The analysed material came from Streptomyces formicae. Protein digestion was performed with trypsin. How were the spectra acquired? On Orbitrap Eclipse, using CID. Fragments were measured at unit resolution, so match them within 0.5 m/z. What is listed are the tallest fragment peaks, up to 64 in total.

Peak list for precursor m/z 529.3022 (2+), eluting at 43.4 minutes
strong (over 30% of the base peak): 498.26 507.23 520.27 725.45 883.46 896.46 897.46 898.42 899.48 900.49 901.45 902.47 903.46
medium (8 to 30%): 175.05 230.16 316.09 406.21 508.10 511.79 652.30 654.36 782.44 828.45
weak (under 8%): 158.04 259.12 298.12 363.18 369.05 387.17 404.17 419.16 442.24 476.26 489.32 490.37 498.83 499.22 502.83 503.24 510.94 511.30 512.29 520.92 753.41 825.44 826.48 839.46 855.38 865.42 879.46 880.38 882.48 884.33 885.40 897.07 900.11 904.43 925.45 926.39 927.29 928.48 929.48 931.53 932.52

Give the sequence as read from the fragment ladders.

Precursor at m/z 529.3022 and 2+, hence neutral mass 1056.590 Da.

y series from the C-terminal end, starting value H2O + H+ (19.018):
y1 175.05: +156.03 = R
y 404.17: +229.12 = tentatively D + N, or Q + T, order unknown
y 652.30: +248.13 = tentatively F + T, or M(+15.99) + T, order unknown
From the last y ion to the whole peptide (MH+): 405.30 = T with the terminal +304.21

b-ion ladder, read starting at the N-terminus, from a single proton (1.007):
b1 406.21: +405.20 = T with the terminal +304.21
b2 507.23: +101.02 = T
b3 654.36: +147.13 = F
b4 725.45: +71.09 = A
b5 782.44: +56.99 = G
b6 883.46: +101.02 = T
Last b ion to MH+ minus water: 156.13 = R

matched_peptide = (+304.21)-TTFAGTR; calculated_mass = 1056.589 Da.

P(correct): 99%
Annotated peaks: 175.05 = y1, 404.17 = y4, 652.30 = y6, 406.21 = b1, 507.23 = b2, 654.36 = b3, 725.45 = b4, 782.44 = b5, 883.46 = b6, 158.04 = y1-NH3, 259.12 = y2-NH3, 316.09 = y3-NH3, 387.17 = y4-NH3, 489.32 = b2-H2O, 865.42 = b6-H2O, 520.27 = precursor-H2O++, 508.10 = b2 isotope, 884.33 = b6 isotope